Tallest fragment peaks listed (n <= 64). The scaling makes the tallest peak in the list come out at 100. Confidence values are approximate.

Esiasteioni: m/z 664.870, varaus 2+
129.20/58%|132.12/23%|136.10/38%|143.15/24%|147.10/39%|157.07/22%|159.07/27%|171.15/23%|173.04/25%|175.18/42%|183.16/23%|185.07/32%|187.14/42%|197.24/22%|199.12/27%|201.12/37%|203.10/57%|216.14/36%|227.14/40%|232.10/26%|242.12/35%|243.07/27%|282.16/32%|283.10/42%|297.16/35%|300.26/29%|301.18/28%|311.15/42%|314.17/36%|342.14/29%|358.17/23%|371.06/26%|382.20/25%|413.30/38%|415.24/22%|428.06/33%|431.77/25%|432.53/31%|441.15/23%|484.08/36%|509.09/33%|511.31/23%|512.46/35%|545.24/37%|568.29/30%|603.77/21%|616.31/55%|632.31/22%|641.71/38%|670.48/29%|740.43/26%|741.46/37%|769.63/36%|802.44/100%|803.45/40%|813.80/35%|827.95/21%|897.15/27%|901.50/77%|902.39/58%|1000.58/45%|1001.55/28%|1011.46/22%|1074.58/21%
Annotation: 175.18 y1 +R, 232.10 y2 +G, 545.24 y5 +IAE, 616.31 y6 +A, 802.44 y7 +W, 901.50 y8 +V, 1000.58 y9 +V, 129.20 b2 +GA, 216.14 b3 +S, 157.07 y1-H2O, 415.24 y4-NH3, 199.12 b3-NH3, 311.15 b4-H2O, 159.07 imm. W, 803.45 y7+i, 1001.55 y9+i
Likeliest peptide: GASLVVWAIAEGR (0.99)
Modifications: none
Formula: C60H97N17O17
Matched intensity: 31%
Cleavages seen: 9 of 12
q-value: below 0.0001
Organism: Mycolicibacterium smegmatis

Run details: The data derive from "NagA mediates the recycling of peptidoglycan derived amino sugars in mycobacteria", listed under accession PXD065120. Species: Mycolicibacterium smegmatis. Recorded for this sample: material: whole cells; medium: Middlebrook 7H9; time: mid-exponential phase (OD600 0.8); genotype: wild type. Peptides were generated by digestion with trypsin. Mass spectrometer: Orbitrap Fusion. Fragment tolerance: 0.5 m/z.